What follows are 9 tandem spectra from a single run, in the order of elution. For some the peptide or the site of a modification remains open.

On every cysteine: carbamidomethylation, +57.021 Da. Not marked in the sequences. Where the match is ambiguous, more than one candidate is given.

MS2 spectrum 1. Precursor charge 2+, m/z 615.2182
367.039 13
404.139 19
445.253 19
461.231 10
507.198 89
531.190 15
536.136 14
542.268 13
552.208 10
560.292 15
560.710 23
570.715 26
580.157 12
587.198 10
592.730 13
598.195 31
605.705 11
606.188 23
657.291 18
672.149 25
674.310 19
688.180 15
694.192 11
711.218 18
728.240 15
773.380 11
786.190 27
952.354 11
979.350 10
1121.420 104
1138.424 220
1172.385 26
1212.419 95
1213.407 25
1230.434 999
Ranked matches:
1. GCWVDNVNGR with an iron(III) ion in place of three protons (+52.911 Da); the site is not settled 0.40
Fragment ions: {"b3": 404.139, "y4": 445.253, "y5-NH3": 542.268}

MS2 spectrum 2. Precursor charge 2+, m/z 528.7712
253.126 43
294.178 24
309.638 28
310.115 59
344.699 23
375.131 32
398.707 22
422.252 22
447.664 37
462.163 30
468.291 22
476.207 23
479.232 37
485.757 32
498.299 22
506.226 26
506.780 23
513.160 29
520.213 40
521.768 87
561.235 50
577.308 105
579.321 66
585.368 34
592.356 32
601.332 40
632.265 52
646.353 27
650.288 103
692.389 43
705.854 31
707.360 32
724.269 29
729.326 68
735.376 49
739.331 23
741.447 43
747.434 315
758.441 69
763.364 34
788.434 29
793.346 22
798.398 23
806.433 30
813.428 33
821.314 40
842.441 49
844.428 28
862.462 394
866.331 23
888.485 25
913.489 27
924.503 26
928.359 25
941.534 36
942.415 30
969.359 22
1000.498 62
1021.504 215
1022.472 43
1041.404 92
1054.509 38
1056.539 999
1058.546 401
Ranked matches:
1. GHDPATALFK 0.40
Fragment ions: {"y2": 294.178, "b3": 310.115, "b6-H2O": 561.235, "internal PATALF": 601.332, "b7-H2O": 632.265, "b7": 650.288, "a8": 735.376, "y7": 747.434, "b8": 763.364, "y8": 862.462, "prec": 1056.539}

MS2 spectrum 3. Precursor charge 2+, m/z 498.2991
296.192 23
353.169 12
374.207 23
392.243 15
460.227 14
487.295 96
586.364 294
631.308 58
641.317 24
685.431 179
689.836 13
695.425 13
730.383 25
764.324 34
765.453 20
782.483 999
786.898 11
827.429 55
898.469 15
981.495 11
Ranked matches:
1. NVPVVIQAR 0.99
Chemical formula: C44H78N14O12 | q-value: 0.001 | Species: Periconia digitata | Order not shown by the fragments: N1-V2, I6-R9
Fragment ions: {"y4": 487.295, "y5": 586.364, "y6": 685.431, "y7-NH3": 765.453, "y7": 782.483}

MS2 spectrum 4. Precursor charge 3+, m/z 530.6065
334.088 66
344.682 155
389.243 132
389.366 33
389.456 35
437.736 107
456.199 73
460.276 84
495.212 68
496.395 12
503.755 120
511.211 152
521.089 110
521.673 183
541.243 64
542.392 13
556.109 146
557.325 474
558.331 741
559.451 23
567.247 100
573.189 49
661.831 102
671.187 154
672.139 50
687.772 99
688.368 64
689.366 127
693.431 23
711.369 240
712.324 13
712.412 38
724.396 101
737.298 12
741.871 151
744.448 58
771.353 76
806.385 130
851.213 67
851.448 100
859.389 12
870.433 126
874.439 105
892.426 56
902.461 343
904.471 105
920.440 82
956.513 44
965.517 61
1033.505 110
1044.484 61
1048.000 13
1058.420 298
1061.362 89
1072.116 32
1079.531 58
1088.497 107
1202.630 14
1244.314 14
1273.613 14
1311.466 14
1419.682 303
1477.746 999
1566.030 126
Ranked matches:
1. LGPDKDLYMPALEK 0.99
Chemical formula: C72H116N16O22S | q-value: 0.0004 | Species: Periconia digitata | Order not shown by the fragments: L1-P3, D4-K5, D6-L7, L12-K14
Fragment ions: {"y6^2": 344.682, "y3": 389.243, "y4": 460.276, "y5": 557.325, "y11^2": 661.831, "y6": 688.368, "y7": 851.448, "b8": 902.461, "b9": 1033.505, "y9": 1079.531}

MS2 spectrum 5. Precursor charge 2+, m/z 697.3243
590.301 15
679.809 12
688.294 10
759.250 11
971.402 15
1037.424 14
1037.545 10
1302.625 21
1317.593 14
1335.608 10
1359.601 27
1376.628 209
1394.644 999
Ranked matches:
1. NPVILVDACAIR, carrying an iron(III) ion in place of three protons (+52.911 Da) at an undetermined site 0.40
Fragment ions: {"y5": 590.301}

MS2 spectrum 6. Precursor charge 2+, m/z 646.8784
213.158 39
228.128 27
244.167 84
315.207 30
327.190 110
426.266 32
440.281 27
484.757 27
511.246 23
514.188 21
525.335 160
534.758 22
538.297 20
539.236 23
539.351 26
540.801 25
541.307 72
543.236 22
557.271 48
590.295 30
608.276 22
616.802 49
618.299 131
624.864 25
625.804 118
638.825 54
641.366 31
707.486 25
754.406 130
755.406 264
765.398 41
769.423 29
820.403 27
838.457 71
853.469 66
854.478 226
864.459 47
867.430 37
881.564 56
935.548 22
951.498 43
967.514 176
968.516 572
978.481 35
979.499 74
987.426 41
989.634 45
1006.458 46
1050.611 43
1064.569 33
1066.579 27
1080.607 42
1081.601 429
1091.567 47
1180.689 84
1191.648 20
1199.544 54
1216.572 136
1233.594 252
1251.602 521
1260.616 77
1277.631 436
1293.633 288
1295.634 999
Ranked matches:
1. IVINVNDPLAPK 0.90
Chemical formula: C59H101N15O17 | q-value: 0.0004 | Species: Periconia digitata | Order not shown by the fragments: I1-V2, N6-D7, P8-A10, P11-K12
Fragment ions: {"b2": 213.158, "y2": 244.167, "b4": 440.281, "y5": 525.335, "b5": 539.351, "y10^2": 540.801, "y7": 754.406, "y8": 853.469, "y9": 967.514, "y10": 1080.607}

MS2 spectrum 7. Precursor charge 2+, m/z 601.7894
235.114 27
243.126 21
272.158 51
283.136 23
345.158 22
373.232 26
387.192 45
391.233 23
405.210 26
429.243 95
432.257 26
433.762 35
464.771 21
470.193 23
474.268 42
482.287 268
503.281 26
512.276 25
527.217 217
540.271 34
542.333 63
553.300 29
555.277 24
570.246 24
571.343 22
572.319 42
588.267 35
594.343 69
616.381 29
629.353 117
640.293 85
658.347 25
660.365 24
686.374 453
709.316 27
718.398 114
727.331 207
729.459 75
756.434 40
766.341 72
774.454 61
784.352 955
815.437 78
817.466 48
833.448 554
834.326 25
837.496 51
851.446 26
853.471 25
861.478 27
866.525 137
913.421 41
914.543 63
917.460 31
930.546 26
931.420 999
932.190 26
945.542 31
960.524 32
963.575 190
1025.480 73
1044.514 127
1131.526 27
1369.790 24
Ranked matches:
1. ASIFGSLGGS(ph)VK 0.95
Chemical formula: C50H84N13O19P | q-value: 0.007 | Species: Periconia digitata | Order not shown by the fragments: S2-I3, S6-L7, G9-K12
Fragment ions: {"b3": 272.158, "internal SIFG": 405.210, "y5-H3PO4": 429.243, "y4": 470.193, "y5": 527.217, "y7-H3PO4": 629.353, "b7-H2O": 658.347, "y8-H3PO4": 686.374, "y7-H2O": 709.316, "y7": 727.331, "y8-H2O": 766.341, "y8": 784.352, "y9-H3PO4": 833.448, "y9": 931.420, "y11": 1131.526}

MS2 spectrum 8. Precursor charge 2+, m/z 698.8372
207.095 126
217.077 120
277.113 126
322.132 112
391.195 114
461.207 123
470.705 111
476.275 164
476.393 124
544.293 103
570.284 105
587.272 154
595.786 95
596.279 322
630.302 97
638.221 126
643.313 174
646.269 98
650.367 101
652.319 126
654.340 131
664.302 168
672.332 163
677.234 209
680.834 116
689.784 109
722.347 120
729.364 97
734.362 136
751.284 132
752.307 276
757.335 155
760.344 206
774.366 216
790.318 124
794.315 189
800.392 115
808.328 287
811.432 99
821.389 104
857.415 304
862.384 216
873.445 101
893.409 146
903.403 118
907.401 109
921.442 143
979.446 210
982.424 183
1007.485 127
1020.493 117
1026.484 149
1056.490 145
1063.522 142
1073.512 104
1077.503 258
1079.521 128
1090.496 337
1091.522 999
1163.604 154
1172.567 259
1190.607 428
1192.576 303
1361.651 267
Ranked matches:
1. GILGYTEDEIVST 0.65
Fragment ions: {"y2": 207.095, "b7": 734.362, "y7-H2O": 774.366, "y8": 893.409, "y9": 1056.490, "a10": 1063.522, "b10-H2O": 1073.512, "b10": 1091.522, "b11-H2O": 1172.567, "b11": 1190.607}

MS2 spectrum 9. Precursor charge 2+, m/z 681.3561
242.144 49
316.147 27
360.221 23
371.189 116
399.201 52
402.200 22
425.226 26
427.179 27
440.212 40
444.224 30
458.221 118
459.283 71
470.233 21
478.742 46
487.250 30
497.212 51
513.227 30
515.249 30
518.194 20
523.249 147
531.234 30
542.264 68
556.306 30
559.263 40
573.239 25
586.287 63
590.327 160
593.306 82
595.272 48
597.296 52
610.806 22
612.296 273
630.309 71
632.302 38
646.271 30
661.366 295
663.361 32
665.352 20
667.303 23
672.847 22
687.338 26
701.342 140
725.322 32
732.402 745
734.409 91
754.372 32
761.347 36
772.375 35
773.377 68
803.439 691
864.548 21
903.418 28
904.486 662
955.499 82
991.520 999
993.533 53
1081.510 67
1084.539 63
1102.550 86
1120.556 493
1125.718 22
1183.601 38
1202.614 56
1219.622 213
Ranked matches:
1. GVVDSTAAAMVAAAK 0.75
Fragment ions: {"y4": 360.221, "b4": 371.189, "b5-H2O": 440.212, "b5": 458.221, "b6": 559.263, "y6": 590.327, "b7-H2O": 612.296, "b7": 630.309, "y7": 661.366, "prec-NH3^2": 672.847, "b8": 701.342, "y8": 732.402, "b9-H2O": 754.372, "b9": 772.375, "y9": 803.439, "b10": 903.418, "y10": 904.486, "y11": 991.520}

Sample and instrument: Sample: Periconia digitata. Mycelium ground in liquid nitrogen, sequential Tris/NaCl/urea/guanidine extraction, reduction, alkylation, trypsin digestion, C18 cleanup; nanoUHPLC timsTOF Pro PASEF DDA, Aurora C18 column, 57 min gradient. Sample conditions: strain: Y3 (CNCM I-4278); material: mycelium. The digestion used trypsin. Note that the instrument was timsTOF Pro.